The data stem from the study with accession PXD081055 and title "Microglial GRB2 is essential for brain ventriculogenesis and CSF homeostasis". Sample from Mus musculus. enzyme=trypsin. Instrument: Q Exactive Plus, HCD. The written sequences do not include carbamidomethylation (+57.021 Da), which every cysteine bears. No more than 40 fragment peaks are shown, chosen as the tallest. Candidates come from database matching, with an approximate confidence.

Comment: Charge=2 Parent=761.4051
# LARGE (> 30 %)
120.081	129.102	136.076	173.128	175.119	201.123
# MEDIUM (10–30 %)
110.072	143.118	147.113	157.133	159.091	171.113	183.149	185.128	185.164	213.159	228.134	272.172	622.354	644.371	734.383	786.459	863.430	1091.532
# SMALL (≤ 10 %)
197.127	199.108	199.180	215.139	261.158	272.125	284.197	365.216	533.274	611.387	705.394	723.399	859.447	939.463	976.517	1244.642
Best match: IGLFDLEVNCLTK, probability 99%
Mods: only the fixed ones
Monoisotopic mass: 1520.7909 Da
Cleavages seen: 7 of 12
From protein: Probable phospholipid-transporting ATPase IIA (Atp9a, O70228)
Position in protein: 293-305
Organism: Mus musculus
Identified fragments:
120.081  immonium F
129.102  y1-H2O
147.113  y1
863.430  y7
171.113  b2
143.118  a2
734.383  y6
1091.532  y9
976.517  y8
284.197  b3